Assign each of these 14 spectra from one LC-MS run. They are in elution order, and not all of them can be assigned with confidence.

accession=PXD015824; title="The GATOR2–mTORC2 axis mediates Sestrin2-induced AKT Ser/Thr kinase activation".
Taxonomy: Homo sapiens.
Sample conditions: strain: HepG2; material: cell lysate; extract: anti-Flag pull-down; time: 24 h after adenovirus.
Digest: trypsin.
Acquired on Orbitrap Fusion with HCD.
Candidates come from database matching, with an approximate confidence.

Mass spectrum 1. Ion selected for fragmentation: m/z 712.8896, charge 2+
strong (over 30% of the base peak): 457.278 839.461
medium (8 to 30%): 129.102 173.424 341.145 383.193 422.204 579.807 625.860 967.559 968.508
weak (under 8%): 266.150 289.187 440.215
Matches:
* SSPSVKPAVDPAAAK	fairly high
Assigned peaks:
mz,ion
129.102,y1-H2O
289.187,y3
341.145,b4-H2O
383.193,internal PAVD
440.215,b5-H2O
457.278,y5
625.860,y13^2+
839.461,y9
967.559,y10
968.508,b10

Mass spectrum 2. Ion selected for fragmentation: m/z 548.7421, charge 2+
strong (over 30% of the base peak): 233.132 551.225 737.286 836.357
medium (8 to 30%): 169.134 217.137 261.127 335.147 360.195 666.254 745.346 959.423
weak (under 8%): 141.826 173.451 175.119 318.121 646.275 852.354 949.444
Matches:
* M(ox)IVADSEC(cam)R	high
Assigned peaks:
mz,ion
175.119,y1
233.132,a2
261.127,b2
318.121,y2-NH3
335.147,y2
360.195,b3
551.225,y4
666.254,y5
737.286,y6
836.357,y7
949.444,y8

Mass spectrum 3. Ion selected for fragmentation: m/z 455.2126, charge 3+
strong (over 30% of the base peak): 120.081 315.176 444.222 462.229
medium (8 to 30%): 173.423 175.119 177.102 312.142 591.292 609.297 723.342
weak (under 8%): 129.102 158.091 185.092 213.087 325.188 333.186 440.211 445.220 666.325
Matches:
* DPLNNSGGFESAR	high
Assigned peaks:
mz,ion
120.081,immonium F
158.091,y1-NH3
175.119,y1
185.092,a2
213.087,b2
315.176,y3-H2O
325.188,internal PLN
333.186,y3
440.211,b4
444.222,y4-H2O
462.229,y4
591.292,y5-H2O
609.297,y5
666.325,y6
723.342,y7

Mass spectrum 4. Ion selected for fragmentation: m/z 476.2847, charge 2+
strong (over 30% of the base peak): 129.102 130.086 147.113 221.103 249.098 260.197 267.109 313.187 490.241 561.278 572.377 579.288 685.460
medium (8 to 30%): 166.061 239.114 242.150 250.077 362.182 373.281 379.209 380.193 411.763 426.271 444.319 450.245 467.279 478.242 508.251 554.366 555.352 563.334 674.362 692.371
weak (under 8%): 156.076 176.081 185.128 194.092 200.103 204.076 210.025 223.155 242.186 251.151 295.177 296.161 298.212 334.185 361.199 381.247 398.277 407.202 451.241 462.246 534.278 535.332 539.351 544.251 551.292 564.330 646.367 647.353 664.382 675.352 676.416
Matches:
* EHIQALLK	high
Assigned peaks:
mz,ion
129.102,y1-H2O
130.086,y1-NH3
147.113,y1
185.128,internal AL
200.103,internal QA
223.155,internal HI-CO
239.114,a2
242.150,internal IQ
242.186,y2-H2O
249.098,b2-H2O
251.151,internal HI
260.197,y2
267.109,b2
298.212,internal ALL
313.187,internal IQA
362.182,b3-H2O
373.281,y3
379.209,internal HIQ
380.193,b3
411.763,y7^2+
426.271,internal IQAL
444.319,y4
450.245,internal HIQA
467.279,precursor-H2O^2+
490.241,b4-H2O
508.251,b4
551.292,a5
555.352,y5-NH3
561.278,b5-H2O
572.377,y5
579.288,b5
664.382,a6
674.362,b6-H2O
675.352,b6-NH3
685.460,y6
692.371,b6

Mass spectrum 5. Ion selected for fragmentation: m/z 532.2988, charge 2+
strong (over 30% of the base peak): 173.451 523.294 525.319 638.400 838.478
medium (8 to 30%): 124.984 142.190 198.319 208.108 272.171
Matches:
* QPAELGPVPR	fairly high
Assigned peaks:
mz,ion
208.108,b2-H2O
272.171,y2
523.294,precursor-H2O^2+
525.319,y5
638.400,y6
838.478,y8

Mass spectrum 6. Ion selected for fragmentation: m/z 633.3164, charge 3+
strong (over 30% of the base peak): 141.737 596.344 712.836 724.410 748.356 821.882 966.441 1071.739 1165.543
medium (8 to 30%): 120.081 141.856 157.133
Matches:
* LAAFAGTTSGC(cam)HQGPGPLR	fairly high
Assigned peaks:
mz,ion
120.081,immonium F
157.133,a2
596.344,y6
712.836,y14^2+
724.410,y7
748.356,y15^2+
821.882,y16^2+
1165.543,y11

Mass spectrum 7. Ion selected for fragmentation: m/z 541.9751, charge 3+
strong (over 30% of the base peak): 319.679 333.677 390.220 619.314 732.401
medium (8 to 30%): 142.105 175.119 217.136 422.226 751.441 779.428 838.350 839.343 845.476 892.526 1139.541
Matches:
* QRHPFLLLGTTANR	fairly high
Assigned peaks:
mz,ion
175.119,y1
333.677,b5^2+
390.220,b6^2+
422.226,b3
619.314,y6
732.401,y7
779.428,b6
845.476,y8
892.526,b7

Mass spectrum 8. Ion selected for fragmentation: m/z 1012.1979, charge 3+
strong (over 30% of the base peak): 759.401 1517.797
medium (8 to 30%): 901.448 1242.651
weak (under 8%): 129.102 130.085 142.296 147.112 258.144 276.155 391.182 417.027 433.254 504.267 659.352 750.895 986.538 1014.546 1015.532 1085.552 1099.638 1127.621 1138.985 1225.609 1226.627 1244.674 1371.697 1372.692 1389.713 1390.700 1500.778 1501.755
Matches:
* LPFTQHPEIFGLHENVDISKDLQQTK	low
* DVYKNRSIELVQQQNVQLSLTEATEK picked at isotope +1	very low
The fragments do not clearly separate these candidates.
Assigned peaks (first sequence):
mz,ion
129.102,y1-H2O
130.085,y1-NH3
147.112,y1
750.895,b13-NH3^2+
759.401,b13^2+
1371.697,y12-NH3
1372.692,y12-NH3 M+1
1500.778,b13-NH3
1517.797,b13

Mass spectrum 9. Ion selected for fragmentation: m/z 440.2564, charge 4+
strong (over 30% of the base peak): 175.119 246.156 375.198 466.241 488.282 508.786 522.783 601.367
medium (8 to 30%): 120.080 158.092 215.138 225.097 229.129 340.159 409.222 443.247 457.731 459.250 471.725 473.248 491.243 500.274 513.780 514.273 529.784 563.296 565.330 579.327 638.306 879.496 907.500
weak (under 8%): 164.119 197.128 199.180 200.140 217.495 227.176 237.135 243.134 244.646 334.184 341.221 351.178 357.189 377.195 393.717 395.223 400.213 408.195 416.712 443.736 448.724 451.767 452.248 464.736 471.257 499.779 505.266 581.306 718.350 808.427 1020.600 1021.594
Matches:
* HSEKVHVNLLLLEAR	fairly high
* HSEKVHVNLLLIEAR	very low
Mass alone cannot separate the I and L versions.
Assigned peaks (first sequence):
mz,ion
158.092,y1-NH3
175.119,y1
199.180,internal LL-CO
215.138,internal LE-CO
225.097,b2
227.176,internal LL
229.129,y2-NH3
237.135,internal VH
243.134,internal LE
244.646,y4^2+
246.156,y2
341.221,internal NLL
351.178,internal HVN
357.189,y3-H2O
375.198,y3
400.213,b7-H2O^2+
409.222,b7^2+
457.731,b8-NH3^2+
466.241,b8^2+
471.257,y4-NH3
488.282,y4
513.780,b9-H2O^2+
514.273,b9-NH3^2+
522.783,b9^2+
563.296,b5-H2O
579.327,b10^2+
581.306,b5
601.367,y5

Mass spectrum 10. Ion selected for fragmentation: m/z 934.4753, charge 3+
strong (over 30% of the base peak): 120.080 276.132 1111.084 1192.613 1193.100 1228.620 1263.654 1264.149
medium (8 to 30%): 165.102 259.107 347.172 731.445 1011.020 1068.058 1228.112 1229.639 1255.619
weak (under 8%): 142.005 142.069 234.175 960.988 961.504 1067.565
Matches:
* FQAAYSLTYNTIAMHSGVDTSVLRR	fairly high
Assigned peaks:
mz,ion
120.080,immonium F
259.107,b2-NH3
276.132,b2
347.172,b3
731.445,y6
1011.020,y18^2+
1067.565,y19^2+
1111.084,y20^2+
1192.613,y21^2+
1228.112,y22^2+
1228.620,y22^2+ M+1
1263.654,y23^2+
1264.149,y23^2+ M+1

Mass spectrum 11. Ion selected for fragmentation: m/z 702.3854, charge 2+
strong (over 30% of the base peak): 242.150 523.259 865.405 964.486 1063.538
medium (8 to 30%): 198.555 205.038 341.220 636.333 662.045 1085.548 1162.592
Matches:
* GALVVVNDLGGDFK	fairly high
Assigned peaks:
mz,ion
242.150,b3
341.220,b4
523.259,y5
636.333,y6
865.405,y8
964.486,y9
1063.538,y10
1162.592,y11

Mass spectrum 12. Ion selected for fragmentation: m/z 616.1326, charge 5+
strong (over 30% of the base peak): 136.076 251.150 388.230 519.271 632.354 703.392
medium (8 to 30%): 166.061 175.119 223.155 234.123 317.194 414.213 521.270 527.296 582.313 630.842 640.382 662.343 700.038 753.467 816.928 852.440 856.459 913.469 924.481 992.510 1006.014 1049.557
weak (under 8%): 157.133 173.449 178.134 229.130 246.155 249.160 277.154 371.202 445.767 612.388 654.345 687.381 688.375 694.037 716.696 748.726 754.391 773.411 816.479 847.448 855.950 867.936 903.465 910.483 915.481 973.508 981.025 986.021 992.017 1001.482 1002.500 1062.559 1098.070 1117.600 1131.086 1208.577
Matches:
* LHYLLLHTDGPLASSWRHYIAIMAAAR	high
Assigned peaks:
mz,ion
136.076,immonium Y
175.119,y1
223.155,a2
229.130,y2-NH3
246.155,y2
249.160,internal YL-CO
251.150,b2
277.154,internal YL
317.194,y3
371.202,y4-NH3
388.230,y4
414.213,b3
445.767,b7^2+
519.271,y5
527.296,b4
582.313,b10^2+
612.388,a5
630.842,b11^2+
632.354,y6
640.382,b5
654.345,b17^3+
687.381,b12^2+
700.038,b18^3+
703.392,y7
753.467,b6
754.391,b19^3+
773.411,y13^2+
816.479,y8
816.928,y14^2+
852.440,y15^2+
981.025,b17^2+
986.021,y18^2+
1049.557,b18^2+
1131.086,b19^2+

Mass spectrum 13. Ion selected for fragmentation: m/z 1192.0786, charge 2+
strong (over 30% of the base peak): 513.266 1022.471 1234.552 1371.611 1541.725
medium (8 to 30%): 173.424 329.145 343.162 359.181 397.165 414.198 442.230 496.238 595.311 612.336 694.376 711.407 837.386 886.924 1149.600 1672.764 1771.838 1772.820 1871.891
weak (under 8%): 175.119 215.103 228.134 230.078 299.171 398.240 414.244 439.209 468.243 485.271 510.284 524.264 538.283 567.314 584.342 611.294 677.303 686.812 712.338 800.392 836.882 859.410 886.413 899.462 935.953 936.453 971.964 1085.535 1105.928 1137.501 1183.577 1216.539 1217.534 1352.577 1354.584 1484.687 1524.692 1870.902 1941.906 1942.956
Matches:
* VDNLAVVMGLHPDYFTSFW(ox)R	high
Assigned peaks:
mz,ion
175.119,y1
215.103,b2
228.134,internal NL
230.078,internal DN
299.171,internal NLA
329.145,b3
343.162,internal DNL
359.181,y2-H2O
398.240,internal NLAV
414.198,internal DNLA
439.209,internal MGLH
442.230,b4
485.271,a5
496.238,b5-NH3
513.266,b5
524.264,y3
584.342,a6
595.311,b6-NH3
611.294,y4
612.336,b6
677.303,y10-H2O^2+
694.376,b7-NH3
711.407,b7
712.338,y5
836.882,y13^2+
859.410,y6
886.413,y14^2+
886.924,b16^2+
899.462,b9
935.953,y15^2+
936.453,y15^2+ M+1
1022.471,y7
1137.501,y8
1149.600,b11
1183.577,precursor-NH3^2+
1216.539,y9-H2O
1217.534,y9-NH3
1234.552,y9
1354.584,y10-NH3
1371.611,y10
1484.687,y11
1524.692,y12-NH3
1541.725,y12
1672.764,y13
1771.838,y14
1870.902,y15
1871.891,y15 M+1
1941.906,y16

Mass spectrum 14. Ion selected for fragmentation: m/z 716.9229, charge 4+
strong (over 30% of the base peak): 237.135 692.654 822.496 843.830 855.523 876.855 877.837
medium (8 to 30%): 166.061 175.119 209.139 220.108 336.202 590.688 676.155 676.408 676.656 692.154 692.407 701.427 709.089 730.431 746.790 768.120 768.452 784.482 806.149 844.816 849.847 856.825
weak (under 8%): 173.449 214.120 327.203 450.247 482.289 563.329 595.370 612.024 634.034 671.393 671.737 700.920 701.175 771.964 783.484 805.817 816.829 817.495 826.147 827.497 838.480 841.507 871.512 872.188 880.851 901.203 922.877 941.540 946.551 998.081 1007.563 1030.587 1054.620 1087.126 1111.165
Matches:
* VHVNLLLLEARM(ox)QAALLYALRAITR	fairly high
Assigned peaks:
mz,ion
175.119,y1
209.139,a2
237.135,b2
327.203,internal VNL
336.202,b3
450.247,b4
482.289,y8^2+
563.329,b5
595.370,y10^2+
612.024,y16^3+
676.408,b6
692.154,y24^4+
692.407,y24^4+ M+1
692.654,y24^4+ M+2
700.920,precursor-CH4SO^4+
701.175,precursor-CH4SO^4+ M+1
701.427,precursor-CH4SO^4+ M+2
730.431,y13^2+
768.120,y20^3+
768.452,y20^3+ M+1
783.484,y7-NH3
805.817,y21^3+
806.149,y21^3+ M+1
826.147,b22^3+
838.480,b15^2+
843.830,y22^3+
876.855,y23^3+
946.551,y8-NH3